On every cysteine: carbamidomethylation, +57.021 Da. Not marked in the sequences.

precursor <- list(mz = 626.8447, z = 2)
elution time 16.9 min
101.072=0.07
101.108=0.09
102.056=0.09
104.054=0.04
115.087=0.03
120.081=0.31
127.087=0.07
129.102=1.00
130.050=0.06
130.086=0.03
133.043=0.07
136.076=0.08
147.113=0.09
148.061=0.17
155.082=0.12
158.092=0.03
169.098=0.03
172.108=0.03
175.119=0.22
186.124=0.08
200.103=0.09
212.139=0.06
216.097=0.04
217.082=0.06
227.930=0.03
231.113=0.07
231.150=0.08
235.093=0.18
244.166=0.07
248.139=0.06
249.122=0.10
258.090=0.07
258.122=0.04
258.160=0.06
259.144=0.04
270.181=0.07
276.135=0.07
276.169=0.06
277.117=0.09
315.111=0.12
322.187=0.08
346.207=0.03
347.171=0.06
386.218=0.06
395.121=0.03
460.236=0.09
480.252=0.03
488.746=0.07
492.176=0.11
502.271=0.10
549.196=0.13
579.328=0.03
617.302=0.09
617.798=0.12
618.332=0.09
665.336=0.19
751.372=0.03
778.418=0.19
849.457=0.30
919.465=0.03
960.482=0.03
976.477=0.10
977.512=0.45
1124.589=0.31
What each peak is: 175.119 (y1 +R), 502.271 (y4 +QQA), 665.336 (y5 +Y), 778.418 (y6 +L), 849.457 (y7 +A), 977.512 (y8 +Q), 1124.589 (y9 +F), 276.169 (b2 +KF), 158.092 (y1-NH3), 960.482 (y8-NH3), 258.160 (b2-H2O), 259.144 (b2-NH3), 386.218 (b3-H2O), 101.108 (a1), 618.332 (precursor-NH3++), 347.171 (FQA internal), 101.072 (imm Q), 120.081 (imm F), 136.076 (imm Y)
Ranking: {"KFQALYQQAR": "firm, 99%"}
Theoretical neutral mass: 1251.6724 Da | Bonds covered: 7 of 9 | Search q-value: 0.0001 | From protein: Transporter (MXAN_3744, Q1D5Z7) | Position in protein: 178-187 | Organism: Myxococcus xanthus | Neutral mass: 1251.675 Da | Order not fixed by the main ion series: Q7-A9

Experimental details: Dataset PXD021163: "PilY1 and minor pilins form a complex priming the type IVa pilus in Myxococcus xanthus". Taxonomy: Myxococcus xanthus DK 1622. Sample conditions: strain: DK1622 derivative. Digestion enzyme: trypsin. Spectra from Q Exactive.